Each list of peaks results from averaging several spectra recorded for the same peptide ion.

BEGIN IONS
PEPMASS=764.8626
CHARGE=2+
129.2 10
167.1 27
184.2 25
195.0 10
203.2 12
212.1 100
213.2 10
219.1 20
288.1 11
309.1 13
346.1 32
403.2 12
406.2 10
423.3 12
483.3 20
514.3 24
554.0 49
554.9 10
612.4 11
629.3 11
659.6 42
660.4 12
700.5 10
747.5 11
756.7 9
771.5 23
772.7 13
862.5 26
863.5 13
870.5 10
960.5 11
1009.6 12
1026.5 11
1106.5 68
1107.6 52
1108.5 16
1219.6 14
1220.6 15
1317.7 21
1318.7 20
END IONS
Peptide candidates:
1. PNPNPFSYEHQAK: confident, 99%
Modified residues: none | Elemental formula: C69H97N19O21 | Share of listed intensity explained: 67% | Bonds covered: 8 of 12
Matched peaks:
129.2  y1-H2O+
184.2  a2+
195.0  b2-NH3+
212.1  b2+
309.1  b3+
346.1  y3+
406.2  b4-NH3+
423.3  b4+
483.3  y4+
554.0  y9++
612.4  y5+
659.6  y11++
862.5  y7+
863.5  y7+ isotope
1009.6  y8+
1106.5  y9+
1107.6  y9+ isotope
1220.6  y10+
1317.7  y11+
1318.7  y11+ isotope

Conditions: The sample was obtained from Zea mays. The experiment used HCD for fragmentation. Fragment masses are of low resolution, good to about 0.5 m/z.